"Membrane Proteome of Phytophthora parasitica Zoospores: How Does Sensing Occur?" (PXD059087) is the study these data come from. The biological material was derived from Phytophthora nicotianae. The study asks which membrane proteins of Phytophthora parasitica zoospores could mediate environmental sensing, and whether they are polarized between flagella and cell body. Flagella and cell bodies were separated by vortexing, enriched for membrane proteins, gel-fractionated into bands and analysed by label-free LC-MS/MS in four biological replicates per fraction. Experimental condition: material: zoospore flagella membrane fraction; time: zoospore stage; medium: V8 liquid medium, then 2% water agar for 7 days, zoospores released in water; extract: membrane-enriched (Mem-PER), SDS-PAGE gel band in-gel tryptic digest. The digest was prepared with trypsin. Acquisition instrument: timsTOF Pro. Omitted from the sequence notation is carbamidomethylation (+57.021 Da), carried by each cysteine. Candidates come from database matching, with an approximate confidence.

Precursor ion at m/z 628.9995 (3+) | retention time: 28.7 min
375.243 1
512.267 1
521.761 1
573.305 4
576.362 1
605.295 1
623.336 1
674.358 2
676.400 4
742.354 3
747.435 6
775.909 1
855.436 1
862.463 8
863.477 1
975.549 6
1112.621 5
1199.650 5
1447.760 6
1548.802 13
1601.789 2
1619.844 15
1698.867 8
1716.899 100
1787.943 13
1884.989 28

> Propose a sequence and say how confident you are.
PAPATTFSHLDATTVLSR
Match confidence: almost certain

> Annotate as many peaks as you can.
512.267 (b10(2+)) | 605.295 (b12(2+)) | 676.400 (y6) | 747.435 (y7) | 862.463 (y8) | 975.549 (y9) | 1112.621 (y10) | 1199.650 (y11) | 1447.760 (y13) | 1548.802 (y14) | 1619.844 (y15) | 1698.867 (y16-18) | 1716.899 (y16) | 1787.943 (y17) | 1884.989 (p)